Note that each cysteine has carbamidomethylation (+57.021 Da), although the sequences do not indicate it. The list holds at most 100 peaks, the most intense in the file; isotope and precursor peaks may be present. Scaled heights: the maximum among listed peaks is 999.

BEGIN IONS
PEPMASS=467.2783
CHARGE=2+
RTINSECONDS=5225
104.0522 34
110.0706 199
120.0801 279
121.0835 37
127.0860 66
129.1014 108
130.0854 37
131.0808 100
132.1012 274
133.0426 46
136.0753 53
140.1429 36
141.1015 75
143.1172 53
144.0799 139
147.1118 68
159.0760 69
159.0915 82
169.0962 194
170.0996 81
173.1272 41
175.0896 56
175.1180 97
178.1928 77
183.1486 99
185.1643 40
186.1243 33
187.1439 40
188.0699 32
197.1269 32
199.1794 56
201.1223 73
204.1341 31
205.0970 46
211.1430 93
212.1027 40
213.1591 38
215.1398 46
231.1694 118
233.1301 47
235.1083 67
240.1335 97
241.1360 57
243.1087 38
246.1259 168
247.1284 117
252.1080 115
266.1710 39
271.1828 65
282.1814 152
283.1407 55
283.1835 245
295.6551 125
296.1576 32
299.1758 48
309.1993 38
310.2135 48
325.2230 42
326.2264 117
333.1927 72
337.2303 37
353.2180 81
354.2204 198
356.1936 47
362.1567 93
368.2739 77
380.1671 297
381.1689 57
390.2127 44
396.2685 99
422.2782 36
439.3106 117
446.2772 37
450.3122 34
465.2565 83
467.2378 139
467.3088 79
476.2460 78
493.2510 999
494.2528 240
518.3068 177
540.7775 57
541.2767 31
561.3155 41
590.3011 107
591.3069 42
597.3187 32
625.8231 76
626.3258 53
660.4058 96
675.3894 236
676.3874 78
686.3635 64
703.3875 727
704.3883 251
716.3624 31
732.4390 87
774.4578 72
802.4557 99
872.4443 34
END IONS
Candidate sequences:
1. HNQLPLVI, 98%
Formula: C43H72N12O11
Calculated mass: 932.5444 Da
Matched intensity: 44%
Backbone bonds with an ion: 6 of 7
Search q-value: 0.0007
From protein: Protein disulfide-isomerase (P4HB, P07237)
Location: 231-238
Species: Homo sapiens
Observed mass: 932.542 Da
Marked peaks:
110.0706: immonium H
132.1012: y1
213.1591: y2-H2O
231.1694: y2
252.1080: b2
295.6551: b5²⁺
296.1576: b5²⁺ isotope
310.2135: int. PLV
356.1936: int. NQL
362.1567: b3-H2O
380.1671: b3
381.1689: b3 isotope
465.2565: a4
493.2510: b4
494.2528: b4 isotope
590.3011: b5
591.3069: b5 isotope
675.3894: a6
676.3874: a6 isotope
686.3635: b6-NH3
703.3875: b6
704.3883: b6 isotope
774.4578: a7
802.4557: b7

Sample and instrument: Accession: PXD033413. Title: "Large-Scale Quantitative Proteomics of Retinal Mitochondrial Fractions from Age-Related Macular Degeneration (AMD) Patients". The sample was prepared from Homo sapiens. Sample details: material: retinal pigment epithelium, organelle-enriched fraction; clinical group: no AMD (Minnesota Grading System stage 1). Digestion was done with trypsin. MS instrument: Orbitrap Fusion Lumos.